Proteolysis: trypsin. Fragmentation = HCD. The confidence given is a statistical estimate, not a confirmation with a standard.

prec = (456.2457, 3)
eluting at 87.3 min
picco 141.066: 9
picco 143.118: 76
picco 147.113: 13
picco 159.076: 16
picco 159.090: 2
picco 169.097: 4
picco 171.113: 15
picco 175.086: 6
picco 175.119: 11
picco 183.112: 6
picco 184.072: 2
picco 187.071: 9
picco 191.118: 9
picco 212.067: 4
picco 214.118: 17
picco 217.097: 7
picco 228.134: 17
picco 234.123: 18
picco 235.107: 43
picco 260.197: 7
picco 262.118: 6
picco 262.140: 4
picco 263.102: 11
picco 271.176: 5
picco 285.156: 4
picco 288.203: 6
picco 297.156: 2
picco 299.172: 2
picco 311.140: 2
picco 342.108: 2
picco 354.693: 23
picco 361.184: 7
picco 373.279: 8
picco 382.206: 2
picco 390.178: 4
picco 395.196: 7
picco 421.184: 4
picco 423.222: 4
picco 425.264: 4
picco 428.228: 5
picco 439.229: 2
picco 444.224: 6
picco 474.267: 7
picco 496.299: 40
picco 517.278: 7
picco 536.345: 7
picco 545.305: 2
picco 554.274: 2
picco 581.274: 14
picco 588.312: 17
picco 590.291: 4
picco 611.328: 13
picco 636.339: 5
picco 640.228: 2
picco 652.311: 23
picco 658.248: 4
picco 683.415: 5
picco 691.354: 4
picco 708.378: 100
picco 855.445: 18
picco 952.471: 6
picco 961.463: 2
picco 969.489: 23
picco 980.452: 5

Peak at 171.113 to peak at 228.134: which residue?
They sit 57.021 apart, and that matches glycine (G) (residue mass 57.021).

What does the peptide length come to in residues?
It contains 13 residues.

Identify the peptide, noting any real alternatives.
* GIGAVNFPDAHIR, 0.99

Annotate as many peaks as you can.
a2 (143.118) | internal-DA-CO (159.076) | b2 (171.113) | y1 (175.119) | internal-DA (187.071) | internal-VN (214.118) | b3 (228.134) | internal-NF-CO (234.123) | internal-NF (262.118) | y2-NH3 (271.176) | internal-AVN (285.156) | y2 (288.203) | b4 (299.172) | y6²⁺ (354.693) | internal-VNF (361.184) | internal-PDAH (421.184) | y3 (425.264) | y7²⁺ (428.228) | y4 (496.299) | y5 (611.328) | y6-NH3 (691.354) | y6 (708.378) | y7 (855.445) | y8-NH3 (952.471) | y8 (969.489)

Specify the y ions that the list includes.
y1, y2, y3, y4, y5, y6, y7 and y8.

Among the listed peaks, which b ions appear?
b2, b3 and b4.